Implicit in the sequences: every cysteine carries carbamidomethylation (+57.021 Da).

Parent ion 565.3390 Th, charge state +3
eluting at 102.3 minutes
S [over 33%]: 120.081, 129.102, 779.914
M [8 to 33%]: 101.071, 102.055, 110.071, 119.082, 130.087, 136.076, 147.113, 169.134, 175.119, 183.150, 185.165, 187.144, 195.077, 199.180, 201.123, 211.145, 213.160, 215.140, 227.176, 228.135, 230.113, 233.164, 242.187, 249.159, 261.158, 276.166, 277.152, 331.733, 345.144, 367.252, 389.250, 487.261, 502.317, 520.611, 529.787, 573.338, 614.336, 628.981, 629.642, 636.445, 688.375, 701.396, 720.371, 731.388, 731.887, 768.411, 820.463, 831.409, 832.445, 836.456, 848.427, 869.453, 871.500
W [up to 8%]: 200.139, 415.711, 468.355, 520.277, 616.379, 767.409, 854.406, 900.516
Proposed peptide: LLKLPAPIQM(ox)ALQNK, toss-up; alternatively LLKLPAPIQM(ox)AIQNK, toss-up
The I/L forms fit the peaks equally well.
Neutral mass: 1692.995 Da
Interpreted peaks for the first candidate:
| m/z | ion |
|---|---|
| 129.102 | y(1)-H2O |
| 261.158 | y(2) |
| 367.252 | b(7)++ |
| 636.445 | b(6) |
| 199.180 | a(2) |
| 720.371 | y(6) |
| 101.071 | imm(Q) |
| 147.113 | y(1) |
| 848.427 | y(7) |
| 831.409 | y(7)-NH3 |
| 169.134 | b(3)-H2O++ |
| 130.087 | y(1)-NH3 |
| 227.176 | b(2) |
| 573.338 | y(5) |
| 529.787 | y(9)++ |
| 468.355 | b(4) |

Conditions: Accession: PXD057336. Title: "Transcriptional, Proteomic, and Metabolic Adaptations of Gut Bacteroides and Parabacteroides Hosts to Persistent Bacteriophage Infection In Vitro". The protease used was trypsin. Peptides were fragmented with HCD and the spectra were recorded on Orbitrap Exploris 480.